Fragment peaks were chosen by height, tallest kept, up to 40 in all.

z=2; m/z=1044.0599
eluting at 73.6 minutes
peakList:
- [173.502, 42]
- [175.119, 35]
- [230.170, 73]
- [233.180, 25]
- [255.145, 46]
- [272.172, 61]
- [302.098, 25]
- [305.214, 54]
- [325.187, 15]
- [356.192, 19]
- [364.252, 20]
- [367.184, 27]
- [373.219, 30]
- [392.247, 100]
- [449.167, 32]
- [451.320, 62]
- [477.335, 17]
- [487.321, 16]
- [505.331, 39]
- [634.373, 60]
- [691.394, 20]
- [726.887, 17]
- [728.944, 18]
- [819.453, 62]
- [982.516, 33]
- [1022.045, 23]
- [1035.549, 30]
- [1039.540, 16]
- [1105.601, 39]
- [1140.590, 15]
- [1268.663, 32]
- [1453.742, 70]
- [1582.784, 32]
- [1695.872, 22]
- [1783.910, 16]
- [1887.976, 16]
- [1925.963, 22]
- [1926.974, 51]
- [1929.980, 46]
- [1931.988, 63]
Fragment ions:
175.12,y1 +R
272.17,y2 +P
373.22,y3 +T
1105.60,y10
1268.66,y11 +Y
1453.74,y13 +GQ
1582.78,y14 +E
1695.87,y15 +I
392.25,b1 +(+304.21)-S
505.33,b2 +I
634.37,b3 +E
691.39,b4 +G
819.45,b5 +Q
982.52,b6 +Y
1039.54,b7 +G
1140.59,b8 +T
255.15,y2-NH3
356.19,y3-NH3
487.32,b2-H2O
364.25,a1
477.34,a2
1035.55,p-NH3²⁺
305.21,whole tag
First choice: (+304.21)-SIEGQYGTLQAYVTPR
Probability correct: 99%
Elemental formula: C87[13C]7H148N22[15N]2O29 | Theoretical neutral mass: 2086.1020 Da | Precursor error: +1.6 ppm | Bond coverage: 11 of 15 | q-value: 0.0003 | Precursor neutral mass: 2086.105 Da | Residues the ladder does not order: L9-V13

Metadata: The sample was obtained from Rattus norvegicus. Sample details: material: whole brain. Digestion was done with trypsin. The spectra come from Orbitrap Fusion, and fragmentation was by HCD.